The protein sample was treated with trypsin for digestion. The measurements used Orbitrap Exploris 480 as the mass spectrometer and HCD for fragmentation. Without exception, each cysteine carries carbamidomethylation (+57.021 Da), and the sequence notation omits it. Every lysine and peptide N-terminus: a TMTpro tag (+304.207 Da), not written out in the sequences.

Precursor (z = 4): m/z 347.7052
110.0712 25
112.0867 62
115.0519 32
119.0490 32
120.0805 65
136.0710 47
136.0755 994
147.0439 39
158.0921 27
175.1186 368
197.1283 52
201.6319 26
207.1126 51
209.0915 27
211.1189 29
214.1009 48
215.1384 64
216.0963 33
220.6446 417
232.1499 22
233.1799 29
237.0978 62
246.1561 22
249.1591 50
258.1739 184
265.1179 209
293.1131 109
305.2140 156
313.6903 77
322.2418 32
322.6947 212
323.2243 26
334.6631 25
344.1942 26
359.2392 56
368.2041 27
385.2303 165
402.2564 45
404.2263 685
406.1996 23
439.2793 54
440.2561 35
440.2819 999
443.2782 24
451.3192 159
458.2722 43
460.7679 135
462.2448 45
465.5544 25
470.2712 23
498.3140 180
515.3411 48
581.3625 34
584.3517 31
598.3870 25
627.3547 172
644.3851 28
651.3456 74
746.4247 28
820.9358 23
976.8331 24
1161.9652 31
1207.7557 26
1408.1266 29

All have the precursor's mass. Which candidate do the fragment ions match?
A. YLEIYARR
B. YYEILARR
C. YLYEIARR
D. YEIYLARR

Answer: C

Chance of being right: 0.99
Fragment matches:
m/z 175.1186: y1 +R
m/z 402.2564: y3 +AR
m/z 201.6319: y3²⁺
m/z 515.3411: y4 +I
m/z 258.1739: y4²⁺
m/z 644.3851: y5 +E
m/z 322.6947: y5²⁺
m/z 404.2263: y6²⁺ +Y
m/z 460.7679: y7²⁺ +L
m/z 581.3625: b2 +YL
m/z 158.0921: y1-NH3
m/z 385.2303: y3-NH3
m/z 498.3140: y4-NH3
m/z 627.3547: y5-NH3
m/z 313.6903: y5-H2O²⁺
m/z 440.2819: a1
m/z 265.1179: YE-CO internal
m/z 293.1131: YE internal
m/z 406.1996: LYE internal
m/z 470.2712: EIAR internal
m/z 112.0867: Imm-R-NH3
m/z 136.0755: Imm-Y
m/z 305.2140: tag ion